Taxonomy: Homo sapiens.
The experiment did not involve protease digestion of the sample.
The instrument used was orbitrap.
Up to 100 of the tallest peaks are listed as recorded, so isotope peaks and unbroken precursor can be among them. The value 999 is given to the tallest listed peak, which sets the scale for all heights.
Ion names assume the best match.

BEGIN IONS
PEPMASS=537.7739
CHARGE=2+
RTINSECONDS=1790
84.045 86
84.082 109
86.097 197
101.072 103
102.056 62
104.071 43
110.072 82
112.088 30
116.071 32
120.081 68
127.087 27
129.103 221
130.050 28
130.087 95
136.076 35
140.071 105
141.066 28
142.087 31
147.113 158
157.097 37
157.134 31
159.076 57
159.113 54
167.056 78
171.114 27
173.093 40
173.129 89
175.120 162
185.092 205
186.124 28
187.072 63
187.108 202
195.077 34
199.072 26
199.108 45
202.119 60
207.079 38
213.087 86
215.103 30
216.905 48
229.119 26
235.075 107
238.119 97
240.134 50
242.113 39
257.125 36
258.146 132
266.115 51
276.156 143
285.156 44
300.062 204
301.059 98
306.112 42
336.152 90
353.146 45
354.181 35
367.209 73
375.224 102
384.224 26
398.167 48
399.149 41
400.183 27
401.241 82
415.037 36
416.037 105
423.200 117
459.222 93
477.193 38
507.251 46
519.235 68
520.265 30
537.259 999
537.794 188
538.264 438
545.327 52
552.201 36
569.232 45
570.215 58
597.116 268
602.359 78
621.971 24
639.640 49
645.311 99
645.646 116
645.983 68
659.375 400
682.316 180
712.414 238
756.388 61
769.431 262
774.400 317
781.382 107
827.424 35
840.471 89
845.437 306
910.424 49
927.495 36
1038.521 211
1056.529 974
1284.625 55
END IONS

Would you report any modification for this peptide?
Negative.

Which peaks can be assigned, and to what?
y1 +K: 147.11
y2 +E: 276.16
y3 +V: 375.22
y5 +GL: 545.33
y6 +G: 602.36
y7 +G: 659.38
y8 +D: 774.40
y9 +A: 845.44
y1-H2O: 129.10
y1-NH3: 130.09
y2-H2O: 258.15
y8-H2O: 756.39
y9-H2O: 827.42
b2-NH3: 213.09
b4-H2O: 398.17
b4-NH3: 399.15
b7-H2O: 569.23
b7-NH3: 570.22
b8-H2O: 682.32
b9-H2O: 781.38
b10-H2O: 910.42
a1: 101.07
a2: 202.12
internal GGGL: 285.16
imm(E-H2O): 84.05
imm(K-NH3): 84.08
imm(L/I): 86.10
imm(E): 102.06

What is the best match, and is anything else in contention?
QTADGGGLVEK
How sure: 0.99

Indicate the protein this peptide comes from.
Exportin-5 (XPO5, Q9HAV4), residues 304 to 314.

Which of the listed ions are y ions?
y1, y2, y3, y5, y6, y7, y8 and y9.

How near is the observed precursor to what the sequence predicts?
Expected m/z 537.7749; deviation -1.9 ppm.